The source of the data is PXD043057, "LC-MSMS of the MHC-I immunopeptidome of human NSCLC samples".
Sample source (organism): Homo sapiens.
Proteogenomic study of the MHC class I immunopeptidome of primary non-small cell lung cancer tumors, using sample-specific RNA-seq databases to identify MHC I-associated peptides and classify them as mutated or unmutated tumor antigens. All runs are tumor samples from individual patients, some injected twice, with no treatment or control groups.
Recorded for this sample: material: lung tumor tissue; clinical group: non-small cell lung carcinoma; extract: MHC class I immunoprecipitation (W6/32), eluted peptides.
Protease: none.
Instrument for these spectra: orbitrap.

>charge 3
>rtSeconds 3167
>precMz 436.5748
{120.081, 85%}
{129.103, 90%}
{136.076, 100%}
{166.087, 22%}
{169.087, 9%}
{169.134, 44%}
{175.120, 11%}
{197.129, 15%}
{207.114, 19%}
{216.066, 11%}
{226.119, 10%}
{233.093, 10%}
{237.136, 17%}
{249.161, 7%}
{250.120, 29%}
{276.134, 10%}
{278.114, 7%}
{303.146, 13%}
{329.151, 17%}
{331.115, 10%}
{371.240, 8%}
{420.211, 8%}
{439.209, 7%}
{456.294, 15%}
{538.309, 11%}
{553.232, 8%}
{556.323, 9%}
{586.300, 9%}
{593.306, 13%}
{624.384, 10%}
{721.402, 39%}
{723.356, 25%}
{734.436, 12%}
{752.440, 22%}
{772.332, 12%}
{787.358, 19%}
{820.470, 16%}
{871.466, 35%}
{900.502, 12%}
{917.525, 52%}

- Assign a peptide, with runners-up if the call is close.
  NYIPVKNGKQF, very high

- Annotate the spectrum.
  120.08 F immonium; 136.08 Y immonium; 166.09 y1; 169.13 int. PV-CO; 197.13 int. PV; 250.12 a2; 276.13 y2-H2O; 278.11 b2; 593.31 y5; 624.38 int. PVKNGK; 721.40 y6; 820.47 y7; 900.50 y8-NH3; 917.53 y8

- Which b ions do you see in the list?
  b2.

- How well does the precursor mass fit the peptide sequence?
  The mass error is -0.6 ppm, as the calculated m/z is 436.5751.